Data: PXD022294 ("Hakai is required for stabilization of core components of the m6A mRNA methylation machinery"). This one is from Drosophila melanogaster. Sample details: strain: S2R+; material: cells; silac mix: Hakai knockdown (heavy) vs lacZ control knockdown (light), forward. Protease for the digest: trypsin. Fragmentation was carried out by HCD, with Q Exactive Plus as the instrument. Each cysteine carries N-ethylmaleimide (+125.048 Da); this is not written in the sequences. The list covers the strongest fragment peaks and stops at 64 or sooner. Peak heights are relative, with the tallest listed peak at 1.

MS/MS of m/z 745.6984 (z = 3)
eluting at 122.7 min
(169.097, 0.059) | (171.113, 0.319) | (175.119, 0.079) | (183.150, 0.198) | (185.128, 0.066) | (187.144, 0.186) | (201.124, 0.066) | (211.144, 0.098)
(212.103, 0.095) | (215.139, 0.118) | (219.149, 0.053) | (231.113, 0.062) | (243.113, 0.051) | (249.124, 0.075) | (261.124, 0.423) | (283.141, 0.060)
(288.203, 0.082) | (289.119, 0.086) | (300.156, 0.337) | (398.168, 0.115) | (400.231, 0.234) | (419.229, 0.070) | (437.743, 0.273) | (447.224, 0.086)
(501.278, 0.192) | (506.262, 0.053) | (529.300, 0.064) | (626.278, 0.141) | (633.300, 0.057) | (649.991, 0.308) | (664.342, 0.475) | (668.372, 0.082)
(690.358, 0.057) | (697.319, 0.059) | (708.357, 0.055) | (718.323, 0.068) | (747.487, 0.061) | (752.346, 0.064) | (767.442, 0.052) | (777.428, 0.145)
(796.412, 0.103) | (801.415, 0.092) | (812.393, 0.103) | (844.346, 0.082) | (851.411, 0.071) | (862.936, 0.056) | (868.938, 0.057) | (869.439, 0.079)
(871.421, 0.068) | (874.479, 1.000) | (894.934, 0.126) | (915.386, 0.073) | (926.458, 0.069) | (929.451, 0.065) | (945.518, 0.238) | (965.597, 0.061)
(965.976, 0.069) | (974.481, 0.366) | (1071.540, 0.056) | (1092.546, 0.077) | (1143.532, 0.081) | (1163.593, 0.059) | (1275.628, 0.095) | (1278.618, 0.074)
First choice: GIEFPANDLDAM[Oxidation]APIYTPQR, 99%
Calculated monoisotopic mass: 2234.0678 Da; Matched intensity: 54%; Protein: GH05942p (DmTOM1, Q9VSZ1); Residues: 154-173; Precursor neutral mass: 2234.073 Da; Stretches of unproven order: G1-I2, P5-L9, P18-Q19
Matched peaks:
169.097	internal-PA
171.113	b2
175.119	y1
183.150	internal-PI-CO
211.144	internal-PI
283.141	internal-PAN
300.156	b3
398.168	internal-PAND
400.231	y3
419.229	a4
437.743	y7++
447.224	b4
501.278	y4
626.278	internal-PANDLD
664.342	y5
777.428	y6
862.936	y16-CH4SO++
874.479	y7
894.934	y16++
945.518	y8
1092.546	y9
1143.532	b11
1163.593	y10
1278.618	y11